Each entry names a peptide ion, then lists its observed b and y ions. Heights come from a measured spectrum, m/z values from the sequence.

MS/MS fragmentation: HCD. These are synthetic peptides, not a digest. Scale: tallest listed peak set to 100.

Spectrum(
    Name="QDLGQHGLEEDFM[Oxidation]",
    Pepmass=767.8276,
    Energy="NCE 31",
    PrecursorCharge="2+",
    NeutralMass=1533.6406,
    mzs=[166.053, 244.093, 313.122, 357.177, 414.198, 428.149, 542.257, 557.191, 611.770, 679.316, 685.305, 686.234, 849.421, 856.339, 978.464, 993.398, 1107.506, 1222.533, 1291.562, 1369.602, 1406.589],
    intensities=[100, 12, 49, 5, 1, 6, 3, 2, 8, 5, 1, 1, 8, 1, 5, 3, 4, 13, 2, 6, 1],
    label=["y1", "b2", "y2", "b3", "b4", "y3", "b5", "y4", "b11++", "b6", "b12++", "y5", "b8", "y7", "b9", "y8", "b10", "b11", "y11", "b12", "y12"]
)

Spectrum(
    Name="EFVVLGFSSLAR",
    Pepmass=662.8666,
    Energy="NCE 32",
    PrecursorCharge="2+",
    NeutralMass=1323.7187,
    mzs=[175.119, 246.156, 277.118, 340.690, 359.240, 376.187, 425.743, 446.272, 475.255, 533.304, 588.339, 680.373, 737.394, 850.478, 949.547, 1048.615],
    intensities=[6, 2, 47, 1, 1, 34, 1, 4, 8, 13, 1, 16, 100, 66, 41, 15],
    label=["y1", "y2", "b2", "y6++", "y3", "b3", "y8++", "y4", "b4", "y5", "b5", "y6", "y7", "y8", "y9", "y10"]
)

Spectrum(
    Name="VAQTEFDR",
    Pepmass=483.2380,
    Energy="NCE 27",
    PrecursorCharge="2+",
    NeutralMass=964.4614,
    mzs=[171.113, 175.119, 283.632, 290.146, 299.171, 334.156, 398.185, 400.219, 433.704, 437.214, 529.262, 566.257, 667.305, 795.363, 866.400],
    intensities=[42, 13, 1, 14, 15, 1, 21, 3, 6, 28, 1, 29, 100, 73, 49],
    label=["b2", "y1", "y4++", "y2", "b3", "y5++", "y6++", "b4", "y7++", "y3", "b5", "y4", "y5", "y6", "y7"]
)

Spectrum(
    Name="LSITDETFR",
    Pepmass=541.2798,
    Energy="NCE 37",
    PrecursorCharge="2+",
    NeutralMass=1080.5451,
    mzs=[175.119, 201.123, 322.187, 384.680, 423.235, 552.278, 667.305, 768.352, 881.436, 968.468],
    intensities=[14, 22, 5, 2, 16, 44, 36, 100, 39, 49],
    label=["y1", "b2", "y2", "y6++", "y3", "y4", "y5", "y6", "y7", "y8"]
)

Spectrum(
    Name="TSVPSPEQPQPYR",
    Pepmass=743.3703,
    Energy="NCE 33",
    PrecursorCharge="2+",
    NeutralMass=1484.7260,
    mzs=[175.119, 189.087, 288.155, 338.182, 385.208, 394.706, 435.235, 459.227, 472.240, 507.754, 551.270, 563.294, 599.796, 649.330, 660.346, 788.405, 917.448, 1014.500, 1101.532, 1198.585, 1297.654],
    intensities=[6, 17, 3, 1, 1, 2, 18, 1, 1, 84, 12, 2, 44, 8, 68, 24, 9, 57, 21, 100, 2],
    label=["y1", "b2", "b3", "y2", "b4", "y6++", "y3", "y7++", "b5", "y8++", "y9++", "y4", "y10++", "y11++", "y5", "y6", "y7", "y8", "y9", "y10", "y11"]
)

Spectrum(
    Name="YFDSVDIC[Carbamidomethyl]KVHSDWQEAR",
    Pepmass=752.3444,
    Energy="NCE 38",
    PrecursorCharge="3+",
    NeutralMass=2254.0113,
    mzs=[175.119, 246.156, 311.139, 375.199, 426.166, 503.257, 513.198, 514.731, 628.313, 689.337, 708.328, 764.870, 804.363, 822.383, 891.396, 915.434, 972.947, 1028.454, 1046.481, 1127.523, 1255.618, 1415.648],
    intensities=[21, 32, 15, 7, 9, 8, 2, 10, 6, 69, 14, 11, 15, 12, 49, 7, 9, 100, 7, 45, 16, 15],
    label=["y1", "y2", "b2", "y3", "b3", "y4", "b4", "y8++", "y10++", "y5", "y11++", "y12++", "y6", "y13++", "y7", "y15++", "y16++", "y8", "y17++", "y9", "y10", "y11"]
)

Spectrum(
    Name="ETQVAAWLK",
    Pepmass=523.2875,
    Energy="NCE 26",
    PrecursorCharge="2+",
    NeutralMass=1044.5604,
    mzs=[147.113, 231.098, 260.197, 294.679, 344.213, 359.156, 408.242, 446.276, 458.225, 458.766, 517.313, 529.262, 588.350, 600.299, 687.419, 786.378, 815.477, 899.462, 916.525],
    intensities=[10, 6, 12, 1, 1, 7, 6, 18, 3, 4, 35, 1, 100, 1, 51, 1, 22, 1, 1],
    label=["y1", "b2", "y2", "y5++", "y6++", "b3", "y7++", "y3", "b4", "y8++", "y4", "b5", "y5", "b6", "y6", "b7", "y7", "b8", "y8"]
)

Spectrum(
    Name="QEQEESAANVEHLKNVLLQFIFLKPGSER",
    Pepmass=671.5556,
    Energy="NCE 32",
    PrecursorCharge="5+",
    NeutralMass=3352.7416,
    mzs=[175.119, 258.108, 273.138, 337.185, 448.215, 467.261, 523.803, 545.268, 597.338, 661.367, 668.066, 673.363, 713.753, 717.909, 756.767, 774.451, 786.447, 789.790, 881.007, 933.515, 1001.596, 1046.599, 1193.668],
    intensities=[17, 13, 17, 10, 6, 20, 23, 100, 33, 39, 6, 28, 9, 39, 10, 25, 19, 8, 7, 28, 8, 9, 7],
    label=["y1", "b2", "y5++", "y6++", "y4", "y8++", "y9++", "y5", "y10++", "y11++", "y17+++", "y6", "y18+++", "y12++", "y19+++", "y13++", "y7", "y20+++", "y15++", "y8", "y17++", "y9", "y10"]
)

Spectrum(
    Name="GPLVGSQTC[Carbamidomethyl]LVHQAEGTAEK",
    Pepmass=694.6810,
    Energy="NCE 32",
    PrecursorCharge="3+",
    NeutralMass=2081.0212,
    mzs=[147.113, 155.081, 268.166, 276.155, 347.193, 367.234, 424.255, 448.240, 485.733, 505.262, 591.809, 634.304, 671.825, 705.341, 722.348, 786.378, 829.894, 833.400, 858.404, 907.939, 964.481, 970.459, 1069.527, 1182.611, 1342.642, 1443.690],
    intensities=[8, 58, 61, 6, 9, 10, 2, 1, 2, 11, 2, 6, 5, 16, 16, 7, 20, 13, 100, 46, 16, 37, 14, 7, 6, 6],
    label=["y1", "b2", "b3", "y2", "y3", "b4", "b5", "y4", "y9++", "y5", "y11++", "y6", "y12++", "y7", "y13++", "y14++", "y15++", "y8", "y16++", "y17++", "y18++", "y9", "y10", "y11", "y12", "y13"]
)

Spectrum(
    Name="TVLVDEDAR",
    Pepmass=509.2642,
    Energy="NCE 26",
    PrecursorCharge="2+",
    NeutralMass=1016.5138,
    mzs=[175.119, 201.123, 246.156, 314.207, 352.664, 361.183, 409.206, 413.276, 458.740, 490.226, 528.303, 605.253, 704.321, 772.372, 817.405, 916.473],
    intensities=[1, 51, 12, 16, 1, 2, 7, 2, 1, 6, 1, 43, 43, 1, 100, 1],
    label=["y1", "b2", "y2", "b3", "y6++", "y3", "y7++", "b4", "y8++", "y4", "b5", "y5", "y6", "b7", "y7", "y8"]
)